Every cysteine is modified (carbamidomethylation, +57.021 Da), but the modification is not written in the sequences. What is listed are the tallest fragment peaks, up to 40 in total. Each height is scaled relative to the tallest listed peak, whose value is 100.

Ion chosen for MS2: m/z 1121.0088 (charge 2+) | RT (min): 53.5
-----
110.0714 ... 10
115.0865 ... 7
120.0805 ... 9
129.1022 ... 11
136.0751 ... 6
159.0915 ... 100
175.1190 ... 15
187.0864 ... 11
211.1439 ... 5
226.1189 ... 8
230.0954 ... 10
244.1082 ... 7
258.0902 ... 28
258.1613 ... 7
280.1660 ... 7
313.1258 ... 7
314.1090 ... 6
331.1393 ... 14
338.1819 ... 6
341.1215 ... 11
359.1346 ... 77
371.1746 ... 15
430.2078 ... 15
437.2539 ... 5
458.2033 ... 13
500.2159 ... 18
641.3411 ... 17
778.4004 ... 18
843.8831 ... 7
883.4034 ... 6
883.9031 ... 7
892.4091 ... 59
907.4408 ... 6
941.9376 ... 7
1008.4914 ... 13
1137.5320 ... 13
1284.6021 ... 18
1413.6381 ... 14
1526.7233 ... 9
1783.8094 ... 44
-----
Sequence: N(+0.98)GWVPCLEFETEHGFVYR
Assignment confidence: good, 95%
PTMs: deamidation on N1; Elemental formula: C103H141N25O30S; Calculated monoisotopic mass: 2239.9997 Da; Precursor error: +1.5 ppm; Backbone bonds with an ion: 14 of 17; Residues whose order the peaks leave open: N1-W3, G14-F15
Interpreted peaks: 175.1190 (y1 +R); 338.1819 (y2 +Y); 437.2539 (y3 +V); 641.3411 (y5 +GF); 778.4004 (y6 +H); 907.4408 (y7 +E); 1008.4914 (y8 +T); 1137.5320 (y9 +E); 1284.6021 (y10 +F); 1413.6381 (y11 +E); 1526.7233 (y12 +L); 843.8831 (y13++ +C); 1783.8094 (y14 +P); 892.4091 (y14++); 941.9376 (y15++ +V); 359.1346 (b3 +N(+0.98)GW); 458.2033 (b4 +V); 883.4034 (y14-H2O++); 883.9031 (y14-NH3++); 341.1215 (b3-H2O); 331.1393 (a3); 430.2078 (a4); 230.0954 (internal PC-CO); 244.1082 (internal GW); 258.0902 (internal PC); 371.1746 (internal PCL); 500.2159 (internal PCLE); 110.0714 (imm(H)); 120.0805 (imm(F)); 136.0751 (imm(Y)); 159.0915 (imm(W))

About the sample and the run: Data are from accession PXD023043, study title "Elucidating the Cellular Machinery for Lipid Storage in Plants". The analysed material came from Nicotiana benthamiana. Recorded for this sample: material: leaf GFP affinity capture eluate; extract: GFP-Trap pull-down, in-gel trypsin digest. Proteins were cut into peptides with trypsin. The experiment used Q Exactive as its mass spectrometer.